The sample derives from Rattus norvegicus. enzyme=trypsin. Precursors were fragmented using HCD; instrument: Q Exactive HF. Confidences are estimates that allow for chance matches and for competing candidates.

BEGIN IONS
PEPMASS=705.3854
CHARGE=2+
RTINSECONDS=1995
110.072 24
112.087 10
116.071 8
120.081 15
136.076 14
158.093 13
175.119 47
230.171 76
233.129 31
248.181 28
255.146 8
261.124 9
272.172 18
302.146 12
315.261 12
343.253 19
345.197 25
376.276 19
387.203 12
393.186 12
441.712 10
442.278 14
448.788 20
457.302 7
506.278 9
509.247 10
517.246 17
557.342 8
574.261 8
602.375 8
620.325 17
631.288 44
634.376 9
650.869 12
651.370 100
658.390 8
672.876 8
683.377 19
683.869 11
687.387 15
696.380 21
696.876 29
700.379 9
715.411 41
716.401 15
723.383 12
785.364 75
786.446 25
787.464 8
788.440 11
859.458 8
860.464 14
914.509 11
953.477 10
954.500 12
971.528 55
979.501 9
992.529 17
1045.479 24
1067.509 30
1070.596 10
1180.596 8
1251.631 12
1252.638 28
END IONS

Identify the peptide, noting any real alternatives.
(tmt)-LNTETFGVSGR
Match confidence: 0.99

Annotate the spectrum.
imm(R-NH3) at 112.087 | imm(F) at 120.081 | y1-NH3 at 158.093 | y1 at 175.119 | whole tag at 230.171 | y3-NH3 at 302.146 | a1 at 315.261 | b1 at 343.253 | b2 at 457.302 | b4 at 687.387 | parent-H2O^2+ at 696.380 | parent-NH3^2+ at 696.876 | y7 at 723.383 | b5 at 788.440 | y9 at 953.477 | b7 at 992.529 | y10 at 1067.509